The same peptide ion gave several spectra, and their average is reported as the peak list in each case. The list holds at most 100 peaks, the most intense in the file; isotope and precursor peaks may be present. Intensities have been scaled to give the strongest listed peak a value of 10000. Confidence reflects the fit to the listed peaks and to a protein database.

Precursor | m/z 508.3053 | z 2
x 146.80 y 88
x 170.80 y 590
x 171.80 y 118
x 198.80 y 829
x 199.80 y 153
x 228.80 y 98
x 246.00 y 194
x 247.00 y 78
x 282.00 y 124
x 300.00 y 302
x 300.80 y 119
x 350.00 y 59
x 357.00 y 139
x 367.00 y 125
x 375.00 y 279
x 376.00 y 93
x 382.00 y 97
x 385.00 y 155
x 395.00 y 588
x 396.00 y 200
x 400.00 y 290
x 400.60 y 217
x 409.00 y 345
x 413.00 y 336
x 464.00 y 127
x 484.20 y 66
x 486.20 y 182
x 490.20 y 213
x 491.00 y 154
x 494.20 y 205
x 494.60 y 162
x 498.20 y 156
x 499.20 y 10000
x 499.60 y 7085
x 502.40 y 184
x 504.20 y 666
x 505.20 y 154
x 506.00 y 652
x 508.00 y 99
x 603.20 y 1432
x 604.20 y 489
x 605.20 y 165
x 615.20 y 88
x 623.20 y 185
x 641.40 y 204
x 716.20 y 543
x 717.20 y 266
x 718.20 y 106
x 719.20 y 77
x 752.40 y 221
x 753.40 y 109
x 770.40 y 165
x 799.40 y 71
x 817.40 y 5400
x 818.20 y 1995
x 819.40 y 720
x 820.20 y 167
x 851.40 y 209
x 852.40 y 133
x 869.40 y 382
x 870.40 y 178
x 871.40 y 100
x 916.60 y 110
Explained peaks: 375.00 y3 | 504.20 y4 | 603.20 y5 | 716.20 y6 | 817.40 y7 | 409.00 y7 2+ | 198.80 b2 | 300.00 b3 | 413.00 b4 | 641.40 b6 | 869.40 b8 | 395.00 b4-H2O | 494.20 b5-H2O | 752.40 b7-H2O | 851.40 b8-H2O | 170.80 a2 | 499.20 prec-H2O 2+ | 376.00 y3 iso1 | 396.00 b4-H2O iso1 | 505.20 y4 iso1 | 604.20 y5 iso1 | 717.20 y6 iso1 | 753.40 b7-H2O iso1 | 852.40 b8-H2O iso1 | 870.40 b8 iso1
Best hit: VVTIVEEVK
Match probability: 99%
PTMs: none | Formula: C46H82N10O15 | Cleavages seen: 6 of 8 | Residues whose order the peaks leave open: E7-V8

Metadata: Sample species: Danio rerio. Dissociation method: CID. Fragment masses are of low resolution, good to about 0.5 m/z.